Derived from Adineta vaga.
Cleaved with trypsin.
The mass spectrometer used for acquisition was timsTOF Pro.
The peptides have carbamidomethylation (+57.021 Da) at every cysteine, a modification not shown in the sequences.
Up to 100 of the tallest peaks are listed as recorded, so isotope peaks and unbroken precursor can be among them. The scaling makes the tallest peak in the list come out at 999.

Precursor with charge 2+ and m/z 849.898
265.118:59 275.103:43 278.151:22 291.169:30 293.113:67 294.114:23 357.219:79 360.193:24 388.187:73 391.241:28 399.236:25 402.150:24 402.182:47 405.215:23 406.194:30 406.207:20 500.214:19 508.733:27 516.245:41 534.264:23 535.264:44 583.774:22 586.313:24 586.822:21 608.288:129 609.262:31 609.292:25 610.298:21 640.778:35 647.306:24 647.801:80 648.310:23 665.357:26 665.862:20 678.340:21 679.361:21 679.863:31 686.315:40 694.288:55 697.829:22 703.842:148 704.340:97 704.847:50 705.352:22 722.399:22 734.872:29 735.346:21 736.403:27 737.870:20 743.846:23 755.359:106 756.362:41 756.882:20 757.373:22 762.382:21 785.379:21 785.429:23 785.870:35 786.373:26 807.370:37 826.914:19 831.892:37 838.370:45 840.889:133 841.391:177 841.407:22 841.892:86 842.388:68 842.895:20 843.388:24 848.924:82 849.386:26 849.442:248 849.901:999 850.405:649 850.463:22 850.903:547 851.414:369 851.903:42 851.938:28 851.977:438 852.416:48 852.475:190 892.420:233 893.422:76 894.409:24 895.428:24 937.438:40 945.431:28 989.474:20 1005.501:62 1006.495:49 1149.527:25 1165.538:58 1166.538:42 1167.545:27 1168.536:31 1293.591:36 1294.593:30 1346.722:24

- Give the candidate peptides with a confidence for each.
  EYLQCLHFGCLMK
Certainty: secure

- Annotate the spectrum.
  [(265.118, "a2"), (275.103, "b2-18"), (278.151, "y2"), (293.113, "b2"), (294.114, "b2 13C"), (388.187, "b3-18"), (391.241, "y3"), (402.182, "LQC internal"), (405.215, "YLQ internal"), (406.194, "b3"), (516.245, "b4-18"), (534.264, "b4"), (608.288, "y5"), (609.292, "y5 13C"), (647.306, "y10(2+)"), (694.288, "b5"), (703.842, "y11(2+)"), (704.340, "y11(2+) 13C"), (704.847, "y11(2+) 13C2"), (705.352, "y11(2+) 13C3"), (755.359, "y6"), (756.362, "y6 13C"), (785.379, "y12(2+)"), (807.370, "b6"), (840.889, "prec-18(2+)"), (841.391, "prec-17(2+)"), (841.892, "prec-17(2+) 13C"), (842.388, "prec-17(2+) 13C2"), (842.895, "prec-17(2+) 13C3"), (849.901, "prec(2+)"), (850.405, "prec(2+) 13C"), (850.903, "prec(2+) 13C2"), (892.420, "y7"), (893.422, "y7 13C"), (1005.501, "y8"), (1165.538, "y9"), (1166.538, "y9 13C"), (1167.545, "y9 13C2"), (1293.591, "y10"), (1294.593, "y10 13C")]